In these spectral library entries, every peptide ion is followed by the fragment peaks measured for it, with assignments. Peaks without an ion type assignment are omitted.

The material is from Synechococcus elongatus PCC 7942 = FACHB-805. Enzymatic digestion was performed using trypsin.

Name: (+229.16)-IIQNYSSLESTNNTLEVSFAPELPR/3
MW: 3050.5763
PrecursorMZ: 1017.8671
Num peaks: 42
120.0812 31 Imm-F
136.0759 57 Imm-Y
158.0927 8 y1-NH3
173.1285 9 int. SL-CO
175.1193 53 y1
197.1288 11 int. TL-H2O
199.1079 11 int. PE-CO
201.1236 12 int. SL
215.1391 9 int. TL
216.0983 16 int. TN
227.1029 30 int. PE
229.0933 8 int. NN
230.1706 100 cleaved tag
243.1342 15 int. LE
255.1454 28 y2-NH3
272.1718 34 y2
298.1403 13 int. APE
315.2597 9 a1
340.1870 19 int. PEL
343.2546 31 b1
385.2560 26 y3
456.3387 30 b2
584.3970 24 b3
594.3255 8 y5-NH3
611.3520 92 y5
682.3886 41 y6
698.4404 41 b4
829.4561 27 y7
833.5088 9 a5
861.5039 35 b5
916.4894 76 y8
948.5367 31 b6
1015.5587 46 y9
1035.5686 46 b7
1130.6426 12 b8-H2O
1144.6013 48 y10
1148.6548 24 b8
1257.6862 25 y11
1277.6957 55 b9
1358.7332 9 y12
1364.7317 12 b10
1472.7776 9 y13
ID confidence: very strong, 99%

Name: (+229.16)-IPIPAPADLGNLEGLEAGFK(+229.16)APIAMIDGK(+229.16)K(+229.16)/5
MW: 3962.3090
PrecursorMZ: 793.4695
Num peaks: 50
120.0812 29 Imm-F
141.1023 16 int. PA-CO
169.0973 21 int. PA
172.0719 9 int. GN
183.1494 13 int. PI-CO
200.1395 7 int. NL-CO
211.1444 10 int. PI
215.1390 6 int. LE-CO
228.1344 6 int. NL
230.1705 68 cleaved tag
240.1344 9 int. APA
243.1342 7 int. LE
284.1243 78 int. PAD
285.1559 9 int. LGN
300.1555 6 int. ADL
315.2596 15 a1
343.2545 64 b1
376.2761 33 y1
379.2343 6 int. PIPA
395.7816 44 y3 2+
397.2078 7 int. PADL
440.3079 10 b2
452.2144 18 int. PAPAD
454.2294 7 int. PADLG
525.3971 14 a3
553.3915 94 b3
568.2732 6 int. PADLGN
610.8762 7 y7 2+
633.3914 8 int. AGFK(+229.16)
688.4265 11 y13 3+
693.4857 12 a5
712.1058 11 y14 3+
715.9442 20 y9 2+
721.4811 100 b5
751.4637 6 y10 2+
755.1206 17 y15 3+
790.5548 21 y3
811.8220 28 y17 3+
854.8364 30 y18 3+
892.5330 8 y19 3+
905.5826 12 y4
949.5526 9 y21 3+
949.8861 21 y21 3+ 13C
1004.5986 26 b8
1018.6655 8 y5
1032.1327 7 y13 2+
1067.6602 8 y14 2+
1217.2306 7 y17 2+
1220.7446 7 y7
1430.8801 12 y9
ID confidence: very strong, 99%

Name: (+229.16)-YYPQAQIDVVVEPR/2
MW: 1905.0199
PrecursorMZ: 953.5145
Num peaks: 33
112.0873 6 Imm-R-NH3
136.0758 14 Imm-Y
158.0924 8 y1-NH3
175.1190 34 y1
199.1441 4 int. VV
200.1030 6 int. QA
226.1187 11 int. PQ
230.1703 90 cleaved tag
255.1455 19 y2-NH3
272.1717 100 y2
297.1559 6 int. PQA
365.2389 35 a1
393.2337 80 b1
401.2147 4 y3
425.2144 10 int. PQAQ
500.2820 4 y4
528.3030 20 a2
538.2988 6 int. PQAQI
556.2974 45 b2
599.3522 7 y5
653.3254 7 int. PQAQID
698.4202 35 y6
781.4105 12 b4
813.4443 4 y7
852.4482 6 b5
980.5046 9 b6
1054.5874 5 y9
1125.6276 8 y10
1208.6149 13 b8
1307.6821 8 b9
1350.7386 33 y12
1351.7422 49 y12 13C
1513.8068 8 y13
ID confidence: very strong, 99%